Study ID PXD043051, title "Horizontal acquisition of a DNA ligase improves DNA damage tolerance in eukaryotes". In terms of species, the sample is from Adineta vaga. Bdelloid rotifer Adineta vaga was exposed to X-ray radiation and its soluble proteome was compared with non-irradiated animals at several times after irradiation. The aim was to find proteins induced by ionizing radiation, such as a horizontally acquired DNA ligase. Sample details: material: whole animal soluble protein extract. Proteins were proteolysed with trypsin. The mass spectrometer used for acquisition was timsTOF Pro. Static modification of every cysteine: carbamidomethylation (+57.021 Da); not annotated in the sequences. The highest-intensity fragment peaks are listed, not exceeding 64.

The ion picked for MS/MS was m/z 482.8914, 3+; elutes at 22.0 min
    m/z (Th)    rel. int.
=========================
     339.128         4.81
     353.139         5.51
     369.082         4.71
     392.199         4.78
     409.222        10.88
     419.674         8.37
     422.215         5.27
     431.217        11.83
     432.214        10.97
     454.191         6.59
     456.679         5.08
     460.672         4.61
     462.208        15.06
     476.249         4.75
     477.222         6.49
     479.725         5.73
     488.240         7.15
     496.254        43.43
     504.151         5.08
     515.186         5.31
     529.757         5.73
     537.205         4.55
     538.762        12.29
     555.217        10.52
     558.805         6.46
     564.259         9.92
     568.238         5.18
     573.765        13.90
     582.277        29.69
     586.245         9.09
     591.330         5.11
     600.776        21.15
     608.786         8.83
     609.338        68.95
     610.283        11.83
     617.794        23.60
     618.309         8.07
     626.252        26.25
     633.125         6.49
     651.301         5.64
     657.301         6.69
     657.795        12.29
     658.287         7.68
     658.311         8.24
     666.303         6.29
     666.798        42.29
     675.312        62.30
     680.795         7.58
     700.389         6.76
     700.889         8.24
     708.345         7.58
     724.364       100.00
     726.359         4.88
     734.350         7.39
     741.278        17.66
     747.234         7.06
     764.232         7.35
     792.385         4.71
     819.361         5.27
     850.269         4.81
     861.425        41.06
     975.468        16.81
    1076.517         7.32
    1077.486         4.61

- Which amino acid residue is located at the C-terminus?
  Arginine, R.

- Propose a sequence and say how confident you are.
  PDASTNHDLSYAR
Match probability: 0.99

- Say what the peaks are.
    409.222 y3
  496.254 y4
  609.338 y5
  724.364 y6
  861.425 y7
  431.217 y7++
  975.468 y8
  488.240 y8++
  1076.517 y9
  538.762 y9++
  582.277 y10++
  617.794 y11++
  675.312 y12++
  586.245 b6
  419.674 b8++
  392.199 y3-NH3
  591.330 y5-H2O
  422.215 y7-H2O++
  479.725 y8-NH3++
  529.757 y9-H2O++
  573.765 y10-NH3++
  608.786 y11-H2O++
  666.303 y12-H2O++
  666.798 y12-NH3++
  454.191 b5-H2O
  568.238 b6-H2O
  477.222 parent-NH3+++

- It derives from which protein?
  IRG-type G domain-containing protein (XAT740_LOCUS34422, A0A815LHP8, Adineta ricciae), residues 552 to 564; it is shared, with other genes numbering 2.